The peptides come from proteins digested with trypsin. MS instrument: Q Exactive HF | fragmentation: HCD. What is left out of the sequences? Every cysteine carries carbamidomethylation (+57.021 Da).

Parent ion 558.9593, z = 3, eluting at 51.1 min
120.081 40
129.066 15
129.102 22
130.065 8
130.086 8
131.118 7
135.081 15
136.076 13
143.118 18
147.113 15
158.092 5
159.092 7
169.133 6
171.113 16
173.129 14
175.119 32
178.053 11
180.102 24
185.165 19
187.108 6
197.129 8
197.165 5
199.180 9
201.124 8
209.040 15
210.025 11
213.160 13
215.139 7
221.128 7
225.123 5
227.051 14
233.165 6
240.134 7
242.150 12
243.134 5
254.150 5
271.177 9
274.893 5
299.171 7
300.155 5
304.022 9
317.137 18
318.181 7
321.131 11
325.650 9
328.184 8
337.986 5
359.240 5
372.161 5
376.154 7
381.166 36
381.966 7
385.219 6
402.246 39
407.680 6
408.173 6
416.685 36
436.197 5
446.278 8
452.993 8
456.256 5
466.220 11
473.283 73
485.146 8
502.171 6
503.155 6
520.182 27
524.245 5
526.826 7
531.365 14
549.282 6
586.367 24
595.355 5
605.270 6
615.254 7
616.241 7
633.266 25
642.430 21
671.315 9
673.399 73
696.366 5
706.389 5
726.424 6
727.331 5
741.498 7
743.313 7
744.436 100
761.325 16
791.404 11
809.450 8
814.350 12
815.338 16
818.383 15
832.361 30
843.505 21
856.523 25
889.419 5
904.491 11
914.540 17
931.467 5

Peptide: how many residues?
Residue count: 17.

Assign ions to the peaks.
175.119 = y1; 402.246 = y4; 473.283 = y5; 586.367 = y6; 673.399 = y7; 744.436 = y8; 843.505 = y9; 914.540 = y10; 520.182 = b5; 633.266 = b6; 761.325 = b7; 832.361 = b8; 158.092 = y1-17; 271.177 = y2-17; 385.219 = y4-17; 456.256 = y5-17; 726.424 = y8-18; 502.171 = b5-18; 503.155 = b5-17; 615.254 = b6-18; 616.241 = b6-17; 743.313 = b7-18; 814.350 = b8-18; 815.338 = b8-17; 605.270 = a6; 129.066 = int AG; 143.118 = int GL-28; 171.113 = int GL; 173.129 = int SI-28; 201.124 = int SI; 242.150 = int LQ; 299.171 = int GLQ

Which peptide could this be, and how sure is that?
QCSSGLQAVASIAGGIR, probability 99%
Probably co-isolated: VLIEILCTR (2+, m/z 558.83): 213.160 = b2; 436.197 = y3; 549.282 = y4; 791.404 = y6; 904.491 = y7